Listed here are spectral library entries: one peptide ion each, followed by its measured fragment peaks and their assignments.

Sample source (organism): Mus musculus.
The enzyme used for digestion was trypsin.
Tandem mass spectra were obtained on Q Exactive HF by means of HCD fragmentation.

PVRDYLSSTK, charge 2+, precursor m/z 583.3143
102.055 14
110.071 27
127.087 9
129.066 7
129.103 94 y1-H2O
130.086 64 y1-NH3
136.076 46 Imm-Y
147.113 100 y1
169.134 16 a2
173.092 24
181.097 10
201.087 12
217.842 11
217.866 100
230.149 14 y2-H2O
248.160 65 y2
254.161 9
258.025 7
261.399 7
282.145 18
299.139 17
301.314 26
304.163 14
316.664 7
335.193 31 y3
358.710 16
363.187 14
372.707 10 b6++
407.226 8
416.223 8 b7++
422.224 27 y4
452.242 11
468.257 17 b4
534.246 8
565.300 18
574.312 33 parent-H2O++
574.807 42 parent-NH3++
631.318 17 b5
698.367 8 y6
710.816 20
716.406 22 a6
744.405 45 b6
745.394 13
758.367 10
813.417 26 b7-H2O
831.440 33 b7
888.455 11
890.478 20 a8
900.458 26 b8-H2O
918.472 38 b8
975.503 18
991.518 24 a9
1001.500 20 b9-H2O
1019.512 32 b9
1037.523 17
Estimated confidence: 99%